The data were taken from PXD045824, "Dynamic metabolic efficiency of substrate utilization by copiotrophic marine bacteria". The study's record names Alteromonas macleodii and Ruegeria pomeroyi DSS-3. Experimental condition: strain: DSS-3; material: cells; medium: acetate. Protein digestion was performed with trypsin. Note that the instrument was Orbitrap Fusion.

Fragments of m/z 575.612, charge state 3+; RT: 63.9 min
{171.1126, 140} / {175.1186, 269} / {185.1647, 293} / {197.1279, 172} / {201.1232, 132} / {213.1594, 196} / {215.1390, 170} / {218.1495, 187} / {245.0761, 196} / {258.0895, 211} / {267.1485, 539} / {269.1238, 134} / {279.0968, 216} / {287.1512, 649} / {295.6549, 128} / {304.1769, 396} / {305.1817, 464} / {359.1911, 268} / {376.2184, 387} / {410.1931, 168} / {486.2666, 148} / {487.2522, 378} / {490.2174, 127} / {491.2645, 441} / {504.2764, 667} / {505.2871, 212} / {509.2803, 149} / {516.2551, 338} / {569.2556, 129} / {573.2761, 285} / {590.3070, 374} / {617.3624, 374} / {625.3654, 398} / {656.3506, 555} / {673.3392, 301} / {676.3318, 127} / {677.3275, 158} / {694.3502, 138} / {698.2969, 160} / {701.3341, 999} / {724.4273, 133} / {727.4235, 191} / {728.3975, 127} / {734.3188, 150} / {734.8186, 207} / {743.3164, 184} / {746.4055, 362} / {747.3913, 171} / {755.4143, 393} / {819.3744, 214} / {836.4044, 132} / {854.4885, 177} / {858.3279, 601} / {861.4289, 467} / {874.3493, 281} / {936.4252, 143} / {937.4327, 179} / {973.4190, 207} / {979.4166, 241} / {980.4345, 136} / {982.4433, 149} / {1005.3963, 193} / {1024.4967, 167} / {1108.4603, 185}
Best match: FRPN(deam)GQYDEIQASAK (confidence 95%)
Mods: deamidation on N4 | Formula: C75H113N21O26 | Theoretical neutral mass: 1723.8166 Da | Protein: NADH ubiquinone oxidoreductase, putative (SPO3772, Q5LLZ2) | Taxon: Ruegeria pomeroyi
Explained peaks:
218.1495,y2
305.1817,y3
376.2184,y4
504.2764,y5
617.3624,y6
746.4055,y7
861.4289,y8
1024.4967,y9
304.1769,b2
516.2551,b4
573.2761,b5
701.3341,b6
979.4166,b8
490.2174,b8^2+
1108.4603,b9
201.1232,y2-NH3
359.1911,y4-NH3
486.2666,y5-H2O
487.2522,y5-NH3
728.3975,y7-H2O
287.1512,b2-NH3
673.3392,a6
245.0761,DE internal
279.0968,YD internal